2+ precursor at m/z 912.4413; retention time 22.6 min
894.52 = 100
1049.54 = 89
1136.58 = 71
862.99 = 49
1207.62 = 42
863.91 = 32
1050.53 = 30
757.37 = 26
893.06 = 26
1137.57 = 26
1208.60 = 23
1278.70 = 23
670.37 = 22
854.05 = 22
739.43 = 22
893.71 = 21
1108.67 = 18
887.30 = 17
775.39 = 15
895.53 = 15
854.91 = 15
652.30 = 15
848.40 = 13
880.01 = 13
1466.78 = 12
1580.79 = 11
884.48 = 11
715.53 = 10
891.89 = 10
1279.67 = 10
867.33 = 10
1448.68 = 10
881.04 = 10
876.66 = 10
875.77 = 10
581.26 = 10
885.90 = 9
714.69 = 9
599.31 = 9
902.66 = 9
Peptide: STAAGGTAASPSSSYAVNPK - fairly confident
Molecular formula: C76H122N22O30; Theoretical neutral mass: 1822.8697 Da; Error: -0.9 ppm; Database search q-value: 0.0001; Protein's organism: Chlamydomonas reinhardtii; Neutral mass: 1822.868 Da
Fragment matches:
y10+: 1049.54
y11+: 1136.58
y12+: 1207.62
y13+: 1278.70
b10+: 775.39
b17+: 1466.78
b18+: 1580.79
y8-NH3+: 848.40
b8-H2O+: 599.31
b9-H2O+: 670.37
b10-H2O+: 757.37
b17-H2O+: 1448.68
y10+ M+1: 1050.53
y11+ M+1: 1137.57
y12+ M+1: 1208.60
y13+ M+1: 1279.67

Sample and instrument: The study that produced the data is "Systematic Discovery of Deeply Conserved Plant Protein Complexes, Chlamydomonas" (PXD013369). The material is from Chlamydomonas reinhardtii. Experimental condition: run type: fraction series; material: whole cells; fraction: 50. Protein digestion was performed with trypsin. The data were collected using CID fragmentation. Fragment m/z values are accurate only to about 0.5.